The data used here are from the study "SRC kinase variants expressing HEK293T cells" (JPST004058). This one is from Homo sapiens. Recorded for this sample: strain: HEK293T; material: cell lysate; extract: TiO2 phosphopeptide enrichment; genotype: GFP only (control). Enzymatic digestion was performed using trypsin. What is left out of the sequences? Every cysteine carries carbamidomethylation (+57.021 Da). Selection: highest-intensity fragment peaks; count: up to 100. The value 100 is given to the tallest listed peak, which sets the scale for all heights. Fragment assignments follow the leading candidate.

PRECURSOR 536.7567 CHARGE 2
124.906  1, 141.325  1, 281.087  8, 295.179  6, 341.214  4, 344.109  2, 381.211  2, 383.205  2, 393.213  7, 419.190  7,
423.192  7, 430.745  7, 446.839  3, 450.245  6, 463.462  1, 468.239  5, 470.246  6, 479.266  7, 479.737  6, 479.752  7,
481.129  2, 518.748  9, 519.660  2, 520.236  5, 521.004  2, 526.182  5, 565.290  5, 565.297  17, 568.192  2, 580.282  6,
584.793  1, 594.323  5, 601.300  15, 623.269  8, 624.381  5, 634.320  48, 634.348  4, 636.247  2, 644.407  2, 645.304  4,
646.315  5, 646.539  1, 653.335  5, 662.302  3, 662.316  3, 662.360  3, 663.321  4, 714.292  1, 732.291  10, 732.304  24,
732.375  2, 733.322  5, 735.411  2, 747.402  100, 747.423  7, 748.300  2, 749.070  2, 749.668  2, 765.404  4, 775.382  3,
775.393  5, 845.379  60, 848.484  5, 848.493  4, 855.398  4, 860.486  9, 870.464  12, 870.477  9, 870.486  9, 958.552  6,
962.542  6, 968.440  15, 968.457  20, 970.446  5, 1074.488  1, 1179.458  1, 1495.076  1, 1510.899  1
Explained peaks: 281.09 -> int. LS[+79.9663], 341.21 -> b3, 381.21 -> y3, 419.19 -> int. PSSF, 423.19 -> y7 2+, 430.75 -> y8-H3PO4 2+, 468.24 -> y4, 479.74 -> y8 2+, 565.30 -> y5, 594.32 -> b6-H3PO4, 634.32 -> y6-H3PO4, 714.29 -> y6-H2O, 732.29 -> y6, 747.40 -> y7-H3PO4, 845.38 -> y7, 860.49 -> y8-H3PO4
Ranked matches: {"NLLS[+79.9663]PSSFK": "99%"}
Modifications: phosphorylation on S4
Share of listed intensity explained: 49%
From protein: Zinc finger homeobox protein 4 (ZFHX4, Q86UP3)
Residues: 2721-2729
Neutral mass: 1071.499 Da
Order not fixed by the main ion series: S7-K9